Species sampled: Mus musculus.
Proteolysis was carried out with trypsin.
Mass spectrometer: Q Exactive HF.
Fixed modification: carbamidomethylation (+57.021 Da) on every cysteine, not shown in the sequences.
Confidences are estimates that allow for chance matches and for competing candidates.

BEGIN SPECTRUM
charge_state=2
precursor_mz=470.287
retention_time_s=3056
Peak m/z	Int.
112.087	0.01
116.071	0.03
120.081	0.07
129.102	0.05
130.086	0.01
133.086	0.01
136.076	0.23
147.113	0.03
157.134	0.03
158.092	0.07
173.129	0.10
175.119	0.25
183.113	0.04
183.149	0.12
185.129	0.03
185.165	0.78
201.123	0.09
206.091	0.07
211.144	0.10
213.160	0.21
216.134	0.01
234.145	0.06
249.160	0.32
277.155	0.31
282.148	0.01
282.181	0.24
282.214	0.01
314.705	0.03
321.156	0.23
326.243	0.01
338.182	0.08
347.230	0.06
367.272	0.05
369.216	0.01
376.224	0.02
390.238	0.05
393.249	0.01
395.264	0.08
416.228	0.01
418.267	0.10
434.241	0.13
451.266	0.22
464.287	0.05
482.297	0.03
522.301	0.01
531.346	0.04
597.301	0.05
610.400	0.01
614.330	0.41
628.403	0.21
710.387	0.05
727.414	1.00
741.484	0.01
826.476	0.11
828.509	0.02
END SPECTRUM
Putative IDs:
1. LVLYLYR | 99%
PTMs: none; Bond coverage: 6 of 6; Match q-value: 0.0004; Order not shown by the fragments: none
Peak assignments: imm. R-NH3 at 112.087, imm. Y at 136.076, y1-NH3 at 158.092, y1 at 175.119, a2 at 185.165, b2 at 213.160, int. LY-CO at 249.160, int. LY at 277.155, y2-NH3 at 321.156, b3 at 326.243, y2 at 338.182, int. VLY at 376.224, int. LYL at 390.238, y3-NH3 at 434.241, y3 at 451.266, y4-NH3 at 597.301, y4 at 614.330, y5-NH3 at 710.387, y5 at 727.414, y6 at 826.476